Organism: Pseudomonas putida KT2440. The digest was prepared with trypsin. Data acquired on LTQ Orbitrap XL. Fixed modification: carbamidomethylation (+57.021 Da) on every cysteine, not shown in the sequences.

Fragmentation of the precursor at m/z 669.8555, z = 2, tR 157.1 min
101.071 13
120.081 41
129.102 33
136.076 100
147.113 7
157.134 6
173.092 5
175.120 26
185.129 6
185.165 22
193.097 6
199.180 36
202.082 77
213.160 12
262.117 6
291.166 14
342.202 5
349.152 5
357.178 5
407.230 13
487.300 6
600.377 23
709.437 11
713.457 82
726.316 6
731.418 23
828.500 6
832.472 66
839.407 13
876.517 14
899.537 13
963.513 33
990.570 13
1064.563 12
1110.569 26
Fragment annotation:
- imm. F, 120.081
- y1-H2O, 129.102
- imm. Y, 136.076
- y1, 147.113
- internal-LV-CO, 185.165
- b2, 202.082
- internal-LV, 213.160
- internal-NF, 262.117
- y3, 291.166
- b3, 349.152
- y7, 713.457
- y8, 876.517
- y9, 990.570
Proposed peptide: SNFNYPLLVGSK
Confidence: 0.99
PTMs: none | Molecular formula: C62H95N15O18 | Theoretical neutral mass: 1337.6980 Da | Precursor error: -1.1 ppm | Precursor neutral mass: 1337.696 Da | Stretches of unproven order: S1-N2, P6-V9, G10-S11